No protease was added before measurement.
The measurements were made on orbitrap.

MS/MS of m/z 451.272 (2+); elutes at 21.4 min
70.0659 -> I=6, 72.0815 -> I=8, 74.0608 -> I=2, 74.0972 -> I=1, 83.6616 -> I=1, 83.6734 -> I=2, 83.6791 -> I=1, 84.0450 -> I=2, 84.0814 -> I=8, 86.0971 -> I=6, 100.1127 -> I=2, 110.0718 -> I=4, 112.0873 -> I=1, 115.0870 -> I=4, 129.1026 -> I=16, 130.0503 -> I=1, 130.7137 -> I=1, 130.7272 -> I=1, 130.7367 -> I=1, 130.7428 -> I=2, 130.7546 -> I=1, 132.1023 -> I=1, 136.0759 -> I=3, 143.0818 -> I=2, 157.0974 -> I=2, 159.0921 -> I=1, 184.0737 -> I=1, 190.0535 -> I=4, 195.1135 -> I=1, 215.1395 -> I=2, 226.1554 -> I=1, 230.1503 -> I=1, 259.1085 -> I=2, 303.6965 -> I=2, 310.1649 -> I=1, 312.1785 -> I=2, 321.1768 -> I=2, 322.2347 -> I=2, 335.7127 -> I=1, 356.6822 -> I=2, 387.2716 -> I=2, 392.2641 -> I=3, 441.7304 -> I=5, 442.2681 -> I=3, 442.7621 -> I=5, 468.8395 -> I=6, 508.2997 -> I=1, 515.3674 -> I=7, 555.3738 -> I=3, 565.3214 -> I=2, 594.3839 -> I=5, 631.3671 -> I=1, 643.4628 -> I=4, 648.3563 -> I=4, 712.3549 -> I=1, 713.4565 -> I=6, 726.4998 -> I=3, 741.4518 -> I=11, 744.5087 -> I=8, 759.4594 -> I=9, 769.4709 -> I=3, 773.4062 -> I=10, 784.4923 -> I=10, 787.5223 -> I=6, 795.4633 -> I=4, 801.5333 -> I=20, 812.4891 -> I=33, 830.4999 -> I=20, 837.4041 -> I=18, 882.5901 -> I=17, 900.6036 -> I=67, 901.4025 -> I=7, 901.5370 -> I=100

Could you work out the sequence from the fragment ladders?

Given a precursor m/z of 451.272 and a charge of 2+, the neutral mass equals 900.529 Da.

y series, C-terminal residue first, counted from water plus a proton (19.018):
y? 631.3671: +612.3493 = residues not identified by this step
y? 759.4594: +128.0923 = K
y? 830.4999: +71.0405 = A
Taking the last y ion from MH+ leaves 71.04 = A

The b series goes from the N-terminus, and its starting value is a proton (1.007):
b2 143.0818: +142.0745 = perhaps A + A
b? 555.3738: +412.2920 = residues not identified by this step
b? 741.4518: +186.0780 = W
b? 812.4891: +71.0373 = A
MH+ - H2O - last b ion: 71.04 = A

Joining the ladders at b 555.3738 and y 631.3671: 284.20 = a mass that would fit K + R

Combined: AAK<gap 284.20>WAA. These steps give only the mass of each gap.

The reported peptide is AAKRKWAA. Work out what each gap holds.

Gap 284.20 -> RK (284.196)
Total: 900.529 Da calculated, 900.529 Da from the precursor.

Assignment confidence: near certain, 99%
Fragment matches: 84.0814 -> imm K-NH3 | 112.0873 -> imm R-NH3 | 115.0870 -> a2 | 143.0818 -> b2 | 159.0921 -> imm W | 442.2681 -> parent-H2O++ | 442.7621 -> parent-NH3++ | 555.3738 -> b5 | 631.3671 -> y5 | 713.4565 -> a6 | 741.4518 -> b6 | 759.4594 -> y6 | 784.4923 -> a7 | 795.4633 -> b7-NH3 | 812.4891 -> b7 | 830.4999 -> y7 | 901.5370 -> parent